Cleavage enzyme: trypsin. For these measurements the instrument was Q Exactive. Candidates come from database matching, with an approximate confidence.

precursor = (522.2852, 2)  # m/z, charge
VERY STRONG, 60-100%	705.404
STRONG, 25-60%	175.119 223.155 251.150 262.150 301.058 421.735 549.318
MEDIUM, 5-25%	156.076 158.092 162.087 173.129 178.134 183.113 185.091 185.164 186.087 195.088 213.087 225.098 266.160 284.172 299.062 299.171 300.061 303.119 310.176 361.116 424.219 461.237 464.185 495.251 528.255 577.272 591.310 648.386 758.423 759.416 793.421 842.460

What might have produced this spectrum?
HLANLANYK
Probability correct: 0.98
Could also be: none

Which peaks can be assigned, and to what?
223.155 a2, 251.150 b2, 299.171 internal-LAN, 310.176 y2, 424.219 y3, 495.251 y4, 549.318 b5, 591.310 y5-17, 793.421 y7

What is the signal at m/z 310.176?
The ion observed at m/z 310.176 is y2. It represents the last 2 residues (YK), charge 1+.

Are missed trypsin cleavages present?
Missed cleavages: none.

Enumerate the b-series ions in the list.
b2 and b5.